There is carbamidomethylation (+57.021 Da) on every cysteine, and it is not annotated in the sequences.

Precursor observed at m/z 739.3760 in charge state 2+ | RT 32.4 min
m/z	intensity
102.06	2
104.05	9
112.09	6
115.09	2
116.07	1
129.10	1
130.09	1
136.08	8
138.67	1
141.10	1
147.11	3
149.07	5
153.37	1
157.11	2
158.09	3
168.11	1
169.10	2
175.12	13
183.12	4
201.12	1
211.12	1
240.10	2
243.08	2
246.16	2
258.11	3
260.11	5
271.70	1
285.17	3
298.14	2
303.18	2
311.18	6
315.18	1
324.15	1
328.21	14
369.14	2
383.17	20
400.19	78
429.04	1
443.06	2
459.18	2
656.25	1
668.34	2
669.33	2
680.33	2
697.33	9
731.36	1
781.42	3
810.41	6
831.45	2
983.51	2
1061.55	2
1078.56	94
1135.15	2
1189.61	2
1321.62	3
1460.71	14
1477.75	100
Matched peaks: 175.12 [y1], 246.16 [y2], 668.34 [y6], 781.42 [y7], 1078.56 [y10], 285.17 [b3], 400.19 [b4], 697.33 [b7], 810.41 [b8], 157.11 [y1-H2O], 158.09 [y1-NH3], 315.18 [y3-H2O], 211.12 [b2-NH3], 383.17 [b4-NH3], 669.33 [a7], 1477.75 [precursor], 141.10 [int. PA-CO], 169.10 [int. PA], 298.14 [int. PAE], 102.06 [imm(E)], 112.09 [imm(R-NH3)], 136.08 [imm(Y)]
Assignment: RAGDPAELYATSAR 99%
Modifications: none | Calculated monoisotopic mass: 1476.7321 Da | Precursor mass error: +3.6 ppm | Bonds covered: 6 of 13 | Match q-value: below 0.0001 | Observed mass: 1476.737 Da | Residues the ladder does not order: R1-G3, P5-E7, Y9-S12

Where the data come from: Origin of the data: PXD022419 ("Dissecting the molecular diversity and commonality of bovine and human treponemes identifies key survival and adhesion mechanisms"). Recorded for this sample: material: cell pellet. Proteins were digested with trypsin. Acquired on Q Exactive.